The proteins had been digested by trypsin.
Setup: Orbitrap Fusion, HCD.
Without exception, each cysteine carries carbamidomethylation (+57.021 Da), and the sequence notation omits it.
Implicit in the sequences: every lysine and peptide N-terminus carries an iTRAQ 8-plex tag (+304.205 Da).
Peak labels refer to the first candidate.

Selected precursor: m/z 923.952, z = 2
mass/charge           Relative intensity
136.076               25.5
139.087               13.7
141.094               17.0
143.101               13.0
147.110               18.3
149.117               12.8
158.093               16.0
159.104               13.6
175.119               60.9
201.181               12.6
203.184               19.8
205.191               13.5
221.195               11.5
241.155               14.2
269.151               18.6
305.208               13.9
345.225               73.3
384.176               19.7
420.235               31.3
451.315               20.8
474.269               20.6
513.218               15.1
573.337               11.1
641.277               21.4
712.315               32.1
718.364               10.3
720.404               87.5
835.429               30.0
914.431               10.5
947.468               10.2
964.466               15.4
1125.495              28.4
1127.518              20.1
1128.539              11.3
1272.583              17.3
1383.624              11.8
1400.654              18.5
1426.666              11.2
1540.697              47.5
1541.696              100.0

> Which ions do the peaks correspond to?
175.119: y1 +R
345.225: y3 +GL
474.269: y4 +E
573.337: y5 +V
720.404: y6 +F
835.429: y7 +D
964.466: y8 +E
1127.518: b7
158.093: y1-17
1541.696: b11-18
136.076: imm Y

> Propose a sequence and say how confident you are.
EQGTYEDFVEGLR
Estimated confidence: near certain
Alternatives: none close

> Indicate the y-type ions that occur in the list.
y1, y3, y4, y5, y6, y7 and y8.

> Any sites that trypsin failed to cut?
No missed cleavages.

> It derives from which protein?
Myosin light chain 4 (MYL4, F1RRT2), residues 128 to 140 (shared; other genes: 1).

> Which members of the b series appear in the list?
b7.